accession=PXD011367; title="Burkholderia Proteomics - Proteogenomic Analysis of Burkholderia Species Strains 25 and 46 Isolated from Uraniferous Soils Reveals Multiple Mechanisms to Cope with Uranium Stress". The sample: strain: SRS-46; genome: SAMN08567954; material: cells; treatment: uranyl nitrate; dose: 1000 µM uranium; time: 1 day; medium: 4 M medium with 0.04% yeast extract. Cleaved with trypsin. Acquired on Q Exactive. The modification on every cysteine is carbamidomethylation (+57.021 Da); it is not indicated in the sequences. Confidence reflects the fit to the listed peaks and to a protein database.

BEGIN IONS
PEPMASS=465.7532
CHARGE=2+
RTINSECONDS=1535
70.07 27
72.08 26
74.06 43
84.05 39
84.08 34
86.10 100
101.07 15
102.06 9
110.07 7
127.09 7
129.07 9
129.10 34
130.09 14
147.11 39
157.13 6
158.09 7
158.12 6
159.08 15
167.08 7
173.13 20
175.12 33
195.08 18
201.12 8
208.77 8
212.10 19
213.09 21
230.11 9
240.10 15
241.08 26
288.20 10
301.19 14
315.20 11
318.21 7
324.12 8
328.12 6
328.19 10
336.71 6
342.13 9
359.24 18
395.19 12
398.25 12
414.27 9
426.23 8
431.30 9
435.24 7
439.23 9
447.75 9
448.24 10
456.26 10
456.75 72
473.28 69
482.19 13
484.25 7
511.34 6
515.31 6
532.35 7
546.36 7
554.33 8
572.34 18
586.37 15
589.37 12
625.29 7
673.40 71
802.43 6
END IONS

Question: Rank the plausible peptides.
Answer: QESINALR (prob. 99%)

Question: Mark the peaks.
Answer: 86.10 Imm-L/I; 456.75 parent-H2O^2; 673.40 y6; 473.28 y4; 84.05 Imm-E-H2O; 175.12 y1; 241.08 b2-NH3; 173.13 SI-CO internal; 359.24 y3; 586.37 y5; 101.07 a1; 240.10 b2-H2O; 456.26 y4-NH3; 288.20 y2; 102.06 Imm-E; 230.11 a2; 201.12 SI internal; 625.29 b6-H2O; 158.09 y1-NH3; 328.12 b3-NH3